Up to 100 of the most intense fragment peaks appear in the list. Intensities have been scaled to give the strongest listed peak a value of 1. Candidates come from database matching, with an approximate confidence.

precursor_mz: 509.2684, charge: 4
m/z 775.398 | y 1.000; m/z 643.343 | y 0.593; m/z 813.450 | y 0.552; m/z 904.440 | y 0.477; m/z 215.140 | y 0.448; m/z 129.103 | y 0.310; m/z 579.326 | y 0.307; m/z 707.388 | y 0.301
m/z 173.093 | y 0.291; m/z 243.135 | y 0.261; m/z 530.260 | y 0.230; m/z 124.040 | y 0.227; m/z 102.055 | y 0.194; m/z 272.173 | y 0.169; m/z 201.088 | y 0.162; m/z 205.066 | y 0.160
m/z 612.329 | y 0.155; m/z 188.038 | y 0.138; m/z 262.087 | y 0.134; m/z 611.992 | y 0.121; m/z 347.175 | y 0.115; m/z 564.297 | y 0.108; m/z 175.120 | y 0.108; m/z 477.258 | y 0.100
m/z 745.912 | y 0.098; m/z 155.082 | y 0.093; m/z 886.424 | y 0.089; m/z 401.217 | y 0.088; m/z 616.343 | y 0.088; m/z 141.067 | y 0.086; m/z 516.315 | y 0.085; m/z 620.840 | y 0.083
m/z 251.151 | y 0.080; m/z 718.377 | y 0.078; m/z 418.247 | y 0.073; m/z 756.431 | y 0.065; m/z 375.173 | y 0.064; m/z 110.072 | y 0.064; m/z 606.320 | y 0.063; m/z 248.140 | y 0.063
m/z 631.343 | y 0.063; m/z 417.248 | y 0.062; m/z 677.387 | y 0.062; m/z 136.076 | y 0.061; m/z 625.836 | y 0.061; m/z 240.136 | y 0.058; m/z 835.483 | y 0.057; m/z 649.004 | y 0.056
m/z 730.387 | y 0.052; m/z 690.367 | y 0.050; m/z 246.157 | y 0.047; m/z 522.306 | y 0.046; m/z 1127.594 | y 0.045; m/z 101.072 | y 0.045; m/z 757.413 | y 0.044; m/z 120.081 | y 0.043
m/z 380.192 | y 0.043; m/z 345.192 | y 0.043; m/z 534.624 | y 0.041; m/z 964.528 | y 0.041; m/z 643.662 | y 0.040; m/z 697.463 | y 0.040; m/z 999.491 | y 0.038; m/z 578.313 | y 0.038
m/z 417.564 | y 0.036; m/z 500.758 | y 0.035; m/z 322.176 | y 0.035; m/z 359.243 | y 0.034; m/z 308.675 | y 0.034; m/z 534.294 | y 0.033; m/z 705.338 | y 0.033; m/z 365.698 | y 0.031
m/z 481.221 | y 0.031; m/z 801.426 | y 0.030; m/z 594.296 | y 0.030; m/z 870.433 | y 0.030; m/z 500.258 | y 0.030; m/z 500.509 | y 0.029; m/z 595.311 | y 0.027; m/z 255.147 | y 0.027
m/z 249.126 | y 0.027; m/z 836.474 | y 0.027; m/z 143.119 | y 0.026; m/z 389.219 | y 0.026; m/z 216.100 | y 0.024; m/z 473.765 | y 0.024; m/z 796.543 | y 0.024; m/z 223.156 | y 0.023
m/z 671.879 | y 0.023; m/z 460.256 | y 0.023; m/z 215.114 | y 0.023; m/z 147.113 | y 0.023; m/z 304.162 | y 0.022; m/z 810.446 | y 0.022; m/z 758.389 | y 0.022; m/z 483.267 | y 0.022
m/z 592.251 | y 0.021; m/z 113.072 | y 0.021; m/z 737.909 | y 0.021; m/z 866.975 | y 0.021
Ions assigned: 101.072 Q immonium, 102.055 E immonium, 110.072 H immonium, 136.076 Y immonium, 173.093 a(2), 175.120 y(1), 201.088 b(2), 246.157 y(2), 322.176 y(8)(3+), 359.243 y(3), 418.247 y(7)(2+), 473.765 y(8)-H2O(2+), 481.221 int(TNQH), 522.306 y(4), 534.294 int(LYEK), 564.297 y(9)(2+), 578.313 y(14)(3+), 579.326 y(5), 611.992 y(15)(3+), 612.329 y(10)-NH3(2+), 620.840 y(10)(2+), 677.387 y(11)(2+), 690.367 y(6)-NH3, 707.388 y(6), 745.912 y(12)(2+), 801.426 y(13)-NH3(2+), 835.483 y(7), 866.975 y(14)(2+), 964.528 y(8), 1127.594 y(9)
Match: AETNQHLLYEKQGYIAR
Estimated confidence: confident, 99%
Close rivals: none in contention
Mods: none
Chemical formula: C90H140N26O28
Calculated monoisotopic mass: 2033.0330 Da
Bond coverage: 14 of 16
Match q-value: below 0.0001
Source protein: 3-hydroxypropionyl-coenzyme A dehydratase (DEACI_1884, A0A8S0WY10)
Protein positions: 2-18
Measured neutral mass: 2033.044 Da
Order not fixed by the main ion series: A1-E2, N4-Q5
Probable co-eluting peptide: GM[Oxidation]GILEEPR, 2+, precursor 509.26. Ions: 205.066 b(2), 262.087 b(3), 272.173 y(2), 375.173 b(4), 401.217 y(3), 530.260 y(4), 643.343 y(5), 756.431 y(6), 813.450 y(7)

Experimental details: The sample analysed here came from Acididesulfobacillus acetoxydans. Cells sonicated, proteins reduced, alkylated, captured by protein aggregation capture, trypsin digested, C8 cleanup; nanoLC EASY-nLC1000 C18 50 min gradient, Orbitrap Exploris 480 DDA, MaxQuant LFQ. Recorded for this sample: strain: DSM 29876; material: cells; medium: anoxic basal medium with glycerol and yeast extract; time: mid-exponential phase; treatment: sulfate as electron acceptor (20 mM sulfate). Cleavage enzyme: trypsin. Peptides were fragmented with HCD and the spectra were recorded on Orbitrap Exploris 480.